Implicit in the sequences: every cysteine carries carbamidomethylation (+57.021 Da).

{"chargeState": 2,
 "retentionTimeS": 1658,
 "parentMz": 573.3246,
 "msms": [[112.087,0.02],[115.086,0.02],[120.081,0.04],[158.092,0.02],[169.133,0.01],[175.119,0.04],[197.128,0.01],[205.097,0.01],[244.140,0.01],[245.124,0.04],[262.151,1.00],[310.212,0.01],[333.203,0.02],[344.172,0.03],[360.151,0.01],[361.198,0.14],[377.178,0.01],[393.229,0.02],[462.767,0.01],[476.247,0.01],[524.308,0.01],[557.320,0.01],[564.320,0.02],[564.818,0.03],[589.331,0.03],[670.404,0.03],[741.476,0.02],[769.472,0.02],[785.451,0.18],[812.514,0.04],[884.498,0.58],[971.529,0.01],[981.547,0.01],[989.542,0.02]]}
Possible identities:
1) FGRPVLVDSR, 99%
Formula: C51H84N16O14
Precursor mass error: -0.6 ppm
Intensity explained: 96%
Backbone bonds with an ion: 7 of 9
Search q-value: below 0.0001
Order taken from the database: F1-G2, P4-V5
Marked peaks: 112.087 -> imm R-17, 120.081 -> imm F, 158.092 -> y1-17, 169.133 -> PV-28 internal, 175.119 -> y1, 197.128 -> PV internal, 205.097 -> b2, 244.140 -> y2-18, 245.124 -> y2-17, 262.151 -> y2, 310.212 -> PVL internal, 333.203 -> a3, 344.172 -> b3-17, 360.151 -> y3-17, 361.198 -> b3, 377.178 -> y3, 393.229 -> y7(2+), 462.767 -> y8-17(2+), 476.247 -> y4, 524.308 -> PVLVD internal, 557.320 -> b5, 564.320 -> precursor-18(2+), 589.331 -> y5, 670.404 -> b6, 741.476 -> a7, 769.472 -> b7, 785.451 -> y7, 884.498 -> b8, 971.529 -> b9, 981.547 -> y9-17

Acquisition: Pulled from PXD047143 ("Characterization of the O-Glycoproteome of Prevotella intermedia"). Species sampled: Prevotella intermedia ATCC 25611 = DSM 20706. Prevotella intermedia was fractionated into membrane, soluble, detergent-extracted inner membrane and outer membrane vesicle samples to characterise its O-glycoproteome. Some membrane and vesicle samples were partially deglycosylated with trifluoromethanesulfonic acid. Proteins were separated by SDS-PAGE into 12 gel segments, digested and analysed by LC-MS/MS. Conditions of this sample: strain: ATCC 25611. Enzymatic digestion was performed using trypsin. Run on Orbitrap Fusion Lumos.